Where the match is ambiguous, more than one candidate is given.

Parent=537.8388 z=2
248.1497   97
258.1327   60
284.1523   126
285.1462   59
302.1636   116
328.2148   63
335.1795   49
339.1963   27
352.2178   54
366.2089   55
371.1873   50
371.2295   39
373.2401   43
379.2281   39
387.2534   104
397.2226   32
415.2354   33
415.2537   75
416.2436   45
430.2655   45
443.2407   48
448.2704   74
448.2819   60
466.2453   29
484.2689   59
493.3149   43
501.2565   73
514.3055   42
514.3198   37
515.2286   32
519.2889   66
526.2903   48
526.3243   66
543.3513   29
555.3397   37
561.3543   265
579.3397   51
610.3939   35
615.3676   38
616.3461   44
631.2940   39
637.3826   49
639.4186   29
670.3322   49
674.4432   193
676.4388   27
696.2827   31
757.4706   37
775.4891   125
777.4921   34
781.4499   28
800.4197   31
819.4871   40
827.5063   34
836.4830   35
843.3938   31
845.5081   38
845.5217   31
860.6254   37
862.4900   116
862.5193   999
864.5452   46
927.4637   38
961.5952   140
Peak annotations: y4 448.2819 | y5 +L 561.3543 | y6 +L 674.4432 | y7 +T 775.4891 | y8 +S 862.5193 | y9 +V 961.5952 | b5 514.3198 | y4-H2O 430.2655 | y5-H2O 543.3513 | y7-H2O 757.4706 | y8-NH3 845.5081 | int(STLL) 415.2537
Best candidate: LVSTLLLSTK
Match probability: 0.99
Lower-ranked matches: none found
Formula: C49H91N11O15
Calculated monoisotopic mass: 1073.6696 Da
Intensity explained: 44%
Bond coverage: 6 of 9
Protein: Cilia- and flagella-associated protein 61 (Cfap61, Q8CEL2)
Organism: Mus musculus

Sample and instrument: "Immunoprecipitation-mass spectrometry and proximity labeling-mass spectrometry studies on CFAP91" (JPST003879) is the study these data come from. Species of origin: Mus musculus. Sample details: method: nanoLC-MS/MS, timsTOF Pro. Enzyme used for proteolysis: trypsin.